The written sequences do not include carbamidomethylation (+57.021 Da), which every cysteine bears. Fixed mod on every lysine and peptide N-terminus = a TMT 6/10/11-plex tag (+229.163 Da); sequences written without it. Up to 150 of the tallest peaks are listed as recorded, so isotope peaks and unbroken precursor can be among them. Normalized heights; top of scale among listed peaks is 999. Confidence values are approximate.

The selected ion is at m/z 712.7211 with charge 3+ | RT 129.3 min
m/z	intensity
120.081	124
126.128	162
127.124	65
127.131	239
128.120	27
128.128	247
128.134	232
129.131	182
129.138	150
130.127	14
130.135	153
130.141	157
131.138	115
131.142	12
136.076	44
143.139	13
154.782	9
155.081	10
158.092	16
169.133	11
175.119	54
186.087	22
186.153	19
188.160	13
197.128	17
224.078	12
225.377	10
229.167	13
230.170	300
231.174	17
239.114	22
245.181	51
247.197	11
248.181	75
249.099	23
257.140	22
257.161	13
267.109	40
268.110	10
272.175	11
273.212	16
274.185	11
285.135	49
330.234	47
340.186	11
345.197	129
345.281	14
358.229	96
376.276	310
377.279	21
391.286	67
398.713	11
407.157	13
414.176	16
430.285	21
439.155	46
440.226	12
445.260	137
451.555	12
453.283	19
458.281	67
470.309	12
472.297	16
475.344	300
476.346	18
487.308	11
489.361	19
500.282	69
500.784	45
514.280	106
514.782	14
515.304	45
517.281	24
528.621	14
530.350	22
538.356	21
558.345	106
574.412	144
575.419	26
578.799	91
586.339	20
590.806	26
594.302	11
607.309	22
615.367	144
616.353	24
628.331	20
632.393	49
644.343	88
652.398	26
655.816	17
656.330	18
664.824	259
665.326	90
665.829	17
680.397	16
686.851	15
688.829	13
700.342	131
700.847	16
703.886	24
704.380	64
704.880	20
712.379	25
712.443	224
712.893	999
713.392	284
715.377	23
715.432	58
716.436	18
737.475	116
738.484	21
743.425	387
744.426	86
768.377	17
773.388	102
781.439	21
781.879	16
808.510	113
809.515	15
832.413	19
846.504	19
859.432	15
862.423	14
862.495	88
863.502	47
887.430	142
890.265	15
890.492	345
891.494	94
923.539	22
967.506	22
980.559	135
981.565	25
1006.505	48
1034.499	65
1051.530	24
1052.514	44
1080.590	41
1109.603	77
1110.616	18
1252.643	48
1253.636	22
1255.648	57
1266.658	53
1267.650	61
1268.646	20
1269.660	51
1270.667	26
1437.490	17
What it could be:
#1 QSIGQFHEGDAYVVK (0.99)
PTMs: only the fixed ones | Monoisotopic mass: 2135.1417 Da | Bonds covered: 14 of 14 | Protein match: Supervillin (SVIL, O95425) | Protein's organism: Homo sapiens | Neutral mass: 2135.141 Da | Residues whose order the peaks leave open: none
Identified fragments: 376.276 is y1, 475.344 is y2, 574.412 is y3, 737.475 is y4, 808.510 is y5, 923.539 is y6, 980.559 is y7, 1109.603 is y8, 358.229 is b1, 445.260 is b2, 558.345 is b3, 615.367 is b4, 743.425 is b5, 890.492 is b6, 514.280 is b7^2, 578.799 is b8^2, 607.309 is b9^2, 664.824 is b10^2, 700.342 is b11^2, 781.879 is b12^2, 655.816 is b10-18^2, 330.234 is a1, 530.350 is a3, 715.432 is a5, 862.495 is a6, 158.092 is internal GQ-28, 186.087 is internal GQ, 239.114 is internal HE-28, 249.099 is internal HE-18, 257.140 is internal FH-28, 267.109 is internal HE, 285.135 is internal FH, 407.157 is internal GDAY, 414.176 is internal FHE, 439.155 is internal HEGD, 120.081 is Imm-F, 136.076 is Imm-Y, 230.170 is cleaved tag, 126.128 is reporter ion, 127.124 is reporter ion, 127.131 is reporter ion, 128.128 is reporter ion, 128.134 is reporter ion, 129.131 is reporter ion, 129.138 is reporter ion, 130.135 is reporter ion, 130.141 is reporter ion, 131.138 is reporter ion, 131.142 is reporter ion, 231.174 is cleaved tag isotope, 268.110 is internal HE isotope, 377.279 is y1 isotope, 476.346 is y2 isotope, 514.782 is b7^2 isotope, 575.419 is y3 isotope, 665.326 is b10^2 isotope, 665.829 is b10^2 2nd isotope, 700.847 is b11^2 isotope, 716.436 is a5 isotope, 738.484 is y4 isotope, 744.426 is b5 isotope, 809.515 is y5 isotope, 863.502 is a6 isotope, 891.494 is b6 isotope, 981.565 is y7 isotope, 1110.616 is y8 isotope

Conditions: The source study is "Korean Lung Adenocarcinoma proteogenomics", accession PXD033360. Species: Homo sapiens. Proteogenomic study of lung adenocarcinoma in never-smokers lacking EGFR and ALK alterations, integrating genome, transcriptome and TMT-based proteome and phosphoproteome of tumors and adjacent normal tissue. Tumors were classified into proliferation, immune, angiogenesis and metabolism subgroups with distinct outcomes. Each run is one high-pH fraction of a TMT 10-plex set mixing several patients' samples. The sample: material: lung tissue; clinical group: never-smoker lung adenocarcinoma without EGFR or ALK alteration; extract: tryptic peptides, high-pH reversed-phase fraction, global proteome; fraction: 13. Proteins were digested with trypsin. MS2 spectra: HCD, acquired on Q Exactive.